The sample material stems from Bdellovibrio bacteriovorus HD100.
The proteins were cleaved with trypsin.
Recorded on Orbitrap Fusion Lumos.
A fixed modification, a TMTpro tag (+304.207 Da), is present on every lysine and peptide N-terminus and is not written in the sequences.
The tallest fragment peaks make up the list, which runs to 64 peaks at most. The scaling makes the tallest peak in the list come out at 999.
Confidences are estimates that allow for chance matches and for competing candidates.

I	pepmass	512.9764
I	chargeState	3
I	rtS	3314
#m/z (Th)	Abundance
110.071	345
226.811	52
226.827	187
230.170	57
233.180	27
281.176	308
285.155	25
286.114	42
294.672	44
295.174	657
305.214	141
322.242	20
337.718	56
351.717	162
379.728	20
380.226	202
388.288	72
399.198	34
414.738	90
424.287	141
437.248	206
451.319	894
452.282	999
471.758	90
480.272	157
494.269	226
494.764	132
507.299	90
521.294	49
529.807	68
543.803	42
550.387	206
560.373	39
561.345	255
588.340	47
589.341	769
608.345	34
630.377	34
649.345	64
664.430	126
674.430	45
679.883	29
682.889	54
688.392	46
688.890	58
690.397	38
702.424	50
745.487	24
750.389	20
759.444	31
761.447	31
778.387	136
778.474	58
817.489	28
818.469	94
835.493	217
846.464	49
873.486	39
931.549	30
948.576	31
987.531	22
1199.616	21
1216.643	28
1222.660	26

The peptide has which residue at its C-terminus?
Lysine, written K.

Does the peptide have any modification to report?
Modifications to report: none.

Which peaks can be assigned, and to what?
y1 +K 451.319; y2 +V 550.387; y3 +N 664.430; y4 +N 778.474; y5 +G 835.493; y6 +L 948.576; b1 +F 452.282; b2 +H 589.341; b2++ 295.174; b3 +L 702.424; b3++ 351.717; b4 +G 759.444; b4++ 380.226; b5 +N 873.486; b5++ 437.248; b6 +N 987.531; b6++ 494.269; b7++ +V 543.803; y4-NH3 761.447; y5-NH3 818.469; y6-NH3 931.549; a1 424.287; a2 561.345; a3 674.430; precursor-NH3+++ 507.299; LGN internal 285.155; GNN internal 286.114; LGNN internal 399.198; H immonium 110.071; whole tag 305.214

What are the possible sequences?
FHLGNNVK [0.99]

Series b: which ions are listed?
b1, b2, b3, b4, b5, b6 and b7.

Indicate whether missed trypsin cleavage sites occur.
Zero missed sites.

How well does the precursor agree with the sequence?
Against the calculated m/z of 512.9763, the error is +0.3 ppm.